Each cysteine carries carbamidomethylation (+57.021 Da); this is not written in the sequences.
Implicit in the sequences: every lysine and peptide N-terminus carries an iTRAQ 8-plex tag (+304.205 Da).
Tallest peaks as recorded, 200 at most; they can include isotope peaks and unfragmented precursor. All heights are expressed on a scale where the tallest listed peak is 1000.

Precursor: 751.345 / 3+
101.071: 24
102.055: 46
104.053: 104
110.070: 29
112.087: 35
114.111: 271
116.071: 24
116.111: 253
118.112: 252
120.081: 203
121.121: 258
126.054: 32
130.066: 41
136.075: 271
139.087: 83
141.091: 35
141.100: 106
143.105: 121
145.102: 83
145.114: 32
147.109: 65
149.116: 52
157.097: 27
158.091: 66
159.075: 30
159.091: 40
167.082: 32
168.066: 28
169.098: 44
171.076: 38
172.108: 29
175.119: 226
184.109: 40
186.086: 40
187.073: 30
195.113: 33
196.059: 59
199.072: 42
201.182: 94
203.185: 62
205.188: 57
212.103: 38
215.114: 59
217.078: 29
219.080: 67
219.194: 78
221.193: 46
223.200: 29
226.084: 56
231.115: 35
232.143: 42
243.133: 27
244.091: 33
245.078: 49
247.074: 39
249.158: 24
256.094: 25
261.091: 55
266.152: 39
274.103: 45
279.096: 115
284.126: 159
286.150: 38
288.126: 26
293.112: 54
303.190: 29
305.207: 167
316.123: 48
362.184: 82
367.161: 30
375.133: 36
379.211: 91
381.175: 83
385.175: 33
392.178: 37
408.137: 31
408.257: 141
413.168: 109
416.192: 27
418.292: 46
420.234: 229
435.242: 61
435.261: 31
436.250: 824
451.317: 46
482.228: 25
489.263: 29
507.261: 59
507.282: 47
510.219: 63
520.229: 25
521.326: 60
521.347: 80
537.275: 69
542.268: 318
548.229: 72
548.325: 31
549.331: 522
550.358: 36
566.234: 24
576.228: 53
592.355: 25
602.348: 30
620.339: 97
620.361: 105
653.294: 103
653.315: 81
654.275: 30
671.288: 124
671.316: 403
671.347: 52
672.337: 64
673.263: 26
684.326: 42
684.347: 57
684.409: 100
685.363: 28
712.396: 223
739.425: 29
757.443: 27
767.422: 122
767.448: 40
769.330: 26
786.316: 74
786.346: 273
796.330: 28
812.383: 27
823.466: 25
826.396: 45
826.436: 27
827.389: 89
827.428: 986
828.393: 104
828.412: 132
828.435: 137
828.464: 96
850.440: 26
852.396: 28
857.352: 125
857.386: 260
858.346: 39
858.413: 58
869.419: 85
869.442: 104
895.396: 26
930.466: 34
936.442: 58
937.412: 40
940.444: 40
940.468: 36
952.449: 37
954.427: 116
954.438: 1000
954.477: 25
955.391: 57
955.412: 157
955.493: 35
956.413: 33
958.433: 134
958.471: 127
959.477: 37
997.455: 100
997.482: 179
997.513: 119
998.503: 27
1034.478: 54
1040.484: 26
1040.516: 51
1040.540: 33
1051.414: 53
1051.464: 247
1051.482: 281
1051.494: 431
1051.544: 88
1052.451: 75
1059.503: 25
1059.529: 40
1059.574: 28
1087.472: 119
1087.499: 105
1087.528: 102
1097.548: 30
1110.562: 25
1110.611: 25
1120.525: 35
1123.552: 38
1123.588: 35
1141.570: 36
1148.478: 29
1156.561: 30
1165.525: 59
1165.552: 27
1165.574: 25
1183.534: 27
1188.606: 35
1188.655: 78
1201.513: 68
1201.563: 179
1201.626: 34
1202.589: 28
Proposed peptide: MLYDMENPPADEYFGR, 99%
Modified residues: only the fixed ones; Formula: C93[13C]7H146N23[15N]O31S2; Calculated mass: 2251.0232 Da; Explained intensity: 49%; Backbone bonds with an ion: 15 of 15; Protein's organism: Felis catus; Observed mass: 2251.013 Da; Order taken from the database: none
Marked peaks:
imm. E	102.06
imm. M	104.05
imm. R-NH3	112.09
reporter ion	114.11
reporter ion	116.11
reporter ion	118.11
reporter ion	121.12
imm. Y	136.08
y1-NH3	158.09
internal AD-CO	159.08
internal PA	169.10
y1	175.12
internal NP-CO	184.11
internal AD	187.07
internal PP	195.11
internal NP	212.10
y2-NH3	215.11
internal DM-CO	219.08
internal EN-H2O	226.08
y2	232.14
internal EN	244.09
internal DE	245.08
internal DM	247.07
internal ME	261.09
internal YD	279.10
internal PAD	284.13
internal EY	293.11
y3-NH3	362.18
internal MEN	375.13
y3	379.21
internal PPAD	381.18
internal LYD	392.18
internal DEY	408.14
a1	408.26
internal PADE	413.17
b1	436.25
internal PPADE	510.22
a2	521.35
y4	542.27
b2	549.33
internal PADEY	576.23
y5-H2O	653.32
y5-NH3	654.28
y5	671.32
a3	684.41
b3	712.40
y6	786.35
b4	827.43
b4+i	828.44
y7	857.39
a5	930.47
y8-NH3	937.41
b5-H2O	940.44
y8	954.43
b5	958.47
b5+i	959.48
y9-NH3	1034.48
y9	1051.48
b6	1087.50
y10-NH3	1148.48
y10	1165.53
b7-H2O	1183.53
b7	1201.56

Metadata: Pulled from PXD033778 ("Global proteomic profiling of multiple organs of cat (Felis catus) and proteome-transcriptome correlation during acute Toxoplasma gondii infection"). Sampled organism(s): Felis catus. Experimental condition: time: 7 days post-infection. Digest: trypsin. Instrument of acquisition: TripleTOF 5600.